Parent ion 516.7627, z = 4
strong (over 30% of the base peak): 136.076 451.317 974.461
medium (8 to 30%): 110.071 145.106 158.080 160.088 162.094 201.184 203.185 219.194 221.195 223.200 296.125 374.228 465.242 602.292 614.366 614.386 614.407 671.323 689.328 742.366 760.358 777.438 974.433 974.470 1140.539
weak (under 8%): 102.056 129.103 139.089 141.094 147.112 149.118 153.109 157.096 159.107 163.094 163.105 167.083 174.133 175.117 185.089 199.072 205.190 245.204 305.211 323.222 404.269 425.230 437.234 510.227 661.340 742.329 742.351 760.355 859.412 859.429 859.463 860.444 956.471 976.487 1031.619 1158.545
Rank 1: [+304.2054]-C[+57.0215]HSAVDPSEYYK[+304.2054] (99%)
Calculated monoisotopic mass: 2063.0243 Da | Mass error: -1.3 ppm | Intensity explained: 48% | Backbone bonds with an ion: 10 of 11 | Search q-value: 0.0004 | Organism: Felis catus | Order taken from the database: P7-S8
Explained peaks:
- imm H, 110.071
- imm Y, 136.076
- int(PS-CO), 157.096
- int(PS), 185.089
- whole tag, 305.211
- y1, 451.317
- b1, 465.242
- b2, 602.292
- y2, 614.386
- a3, 661.340
- b3-H2O, 671.323
- b3, 689.328
- b4-H2O, 742.366
- b4, 760.358
- y3, 777.438
- b5, 859.429
- b6-H2O, 956.471
- b6, 974.470
- y5-NH3, 976.487
- b8-H2O, 1140.539
- b8, 1158.545

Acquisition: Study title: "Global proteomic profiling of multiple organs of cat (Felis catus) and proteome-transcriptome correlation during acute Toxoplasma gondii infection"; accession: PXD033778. Material from Felis catus was analysed. Conditions of this sample: time: 7 days post-infection. Proteins were subjected to digestion with trypsin. The instrument in this experiment was TripleTOF 5600.